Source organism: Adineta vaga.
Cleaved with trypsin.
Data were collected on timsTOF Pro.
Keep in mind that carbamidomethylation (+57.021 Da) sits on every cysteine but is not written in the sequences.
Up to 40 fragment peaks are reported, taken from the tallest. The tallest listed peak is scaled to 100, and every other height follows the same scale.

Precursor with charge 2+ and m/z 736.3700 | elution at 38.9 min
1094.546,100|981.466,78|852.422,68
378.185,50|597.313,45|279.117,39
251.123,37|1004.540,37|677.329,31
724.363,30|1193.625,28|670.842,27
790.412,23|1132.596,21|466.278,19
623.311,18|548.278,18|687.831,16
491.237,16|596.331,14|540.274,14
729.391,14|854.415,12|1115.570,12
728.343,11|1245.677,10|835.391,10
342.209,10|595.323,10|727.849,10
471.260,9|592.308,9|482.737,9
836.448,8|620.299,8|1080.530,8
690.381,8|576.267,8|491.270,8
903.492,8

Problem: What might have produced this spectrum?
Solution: MFVLEQEEYKR - 99%

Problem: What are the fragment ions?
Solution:
251.123	a2
279.117	b2
378.185	b3
466.278	y3
491.237	y7 2+
491.270	b4
595.323	y4
597.313	y9 2+
670.842	y10 2+
724.363	y5
727.849	precursor-NH3 2+
835.391	y6-NH3
852.422	y6
981.466	y7
1094.546	y8
1193.625	y9

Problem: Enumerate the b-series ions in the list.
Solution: b2, b3 and b4.